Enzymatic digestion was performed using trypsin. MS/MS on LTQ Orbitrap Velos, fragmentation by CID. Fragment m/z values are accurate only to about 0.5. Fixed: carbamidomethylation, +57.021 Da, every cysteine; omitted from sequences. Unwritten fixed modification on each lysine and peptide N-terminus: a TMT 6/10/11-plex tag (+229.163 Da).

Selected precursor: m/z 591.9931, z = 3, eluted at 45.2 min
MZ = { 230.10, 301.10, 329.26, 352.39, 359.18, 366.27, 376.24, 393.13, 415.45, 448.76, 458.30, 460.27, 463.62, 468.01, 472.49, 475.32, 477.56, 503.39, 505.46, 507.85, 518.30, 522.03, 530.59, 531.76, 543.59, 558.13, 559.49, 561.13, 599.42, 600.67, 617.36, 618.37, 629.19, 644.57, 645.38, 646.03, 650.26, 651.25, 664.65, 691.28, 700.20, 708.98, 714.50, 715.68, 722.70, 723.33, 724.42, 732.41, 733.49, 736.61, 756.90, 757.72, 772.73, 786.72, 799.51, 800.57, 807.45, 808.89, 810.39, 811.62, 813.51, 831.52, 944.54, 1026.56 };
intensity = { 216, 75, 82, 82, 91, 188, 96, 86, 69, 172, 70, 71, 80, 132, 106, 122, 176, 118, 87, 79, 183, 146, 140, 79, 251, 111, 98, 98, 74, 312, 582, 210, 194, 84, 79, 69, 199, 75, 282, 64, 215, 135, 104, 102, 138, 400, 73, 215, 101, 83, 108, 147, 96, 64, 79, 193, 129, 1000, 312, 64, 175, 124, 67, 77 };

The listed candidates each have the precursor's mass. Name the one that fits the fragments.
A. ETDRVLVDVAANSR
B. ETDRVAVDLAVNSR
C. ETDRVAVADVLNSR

(A)
Matched b and y ions stand at 18 for A, 15 for B and 13 for C.

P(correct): 0.99
Peak annotations:
  359.18 b1 or y3-NH3
  366.27 b4^2
  376.24 y3
  460.27 b2
  518.30 y5
  522.03 b7^2
  599.42 y6-H2O
  600.67 y11^2
  617.36 y6
  618.37 y6 iso1
  629.19 b9^2
  664.65 b10^2
  700.20 b11^2
  732.41 y7
  733.49 y7 iso1
  756.90 b12^2
  800.57 b13^2
  813.51 b5-NH3 or y8-H2O
  831.52 y8
  944.54 y9
  1026.56 y10-NH3